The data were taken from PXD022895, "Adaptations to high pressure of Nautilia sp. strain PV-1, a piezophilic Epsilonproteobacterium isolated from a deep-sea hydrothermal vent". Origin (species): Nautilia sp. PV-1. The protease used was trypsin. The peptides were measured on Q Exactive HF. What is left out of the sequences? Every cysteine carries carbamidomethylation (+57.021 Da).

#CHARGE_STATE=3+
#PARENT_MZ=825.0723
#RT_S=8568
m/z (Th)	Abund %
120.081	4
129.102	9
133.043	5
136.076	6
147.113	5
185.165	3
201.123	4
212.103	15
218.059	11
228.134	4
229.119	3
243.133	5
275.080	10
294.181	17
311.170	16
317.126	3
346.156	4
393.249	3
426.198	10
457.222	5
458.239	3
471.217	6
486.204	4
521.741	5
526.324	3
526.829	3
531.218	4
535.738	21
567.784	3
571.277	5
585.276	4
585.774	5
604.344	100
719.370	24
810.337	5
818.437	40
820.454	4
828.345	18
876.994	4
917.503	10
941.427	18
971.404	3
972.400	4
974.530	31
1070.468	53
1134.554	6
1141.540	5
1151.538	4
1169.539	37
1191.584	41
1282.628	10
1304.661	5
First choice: VCSHTGWLEVLGCGVVDPNVFK (confidence 0.99)
Modified residues: only the fixed ones | Precursor mass error: +0.8 ppm | Cleavages seen: 14 of 21 | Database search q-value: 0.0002 | Protein match: Phenylalanine--tRNA ligase alpha subunit (pheS, B9L9K2) | Position in protein: 263-284
Marked peaks: 147.113 (y1); 294.181 (y2); 393.249 (y3); 604.344 (y5); 719.370 (y6); 818.437 (y7); 917.503 (y8); 974.530 (y9); 1134.554 (y10); 567.784 (y10++); 1191.584 (y11); 1304.661 (y12); 828.345 (b7); 941.427 (b8); 471.217 (b8++); 1070.468 (b9); 535.738 (b9++); 1169.539 (b10); 585.276 (b10++); 1282.628 (b11); 129.102 (y1-H2O); 810.337 (b7-H2O); 1151.538 (b10-H2O); 1141.540 (a10); 201.123 (int. EV-CO); 212.103 (int. PN); 218.059 (int. GC); 229.119 (int. EV); 243.133 (int. LE); 275.080 (int. GCG); 311.170 (int. PNV); 317.126 (int. CGV); 426.198 (int. VDPN); 458.239 (int. TGWL); 120.081 (imm(F)); 133.043 (imm(C(cam))); 585.774 (b10++ isotope)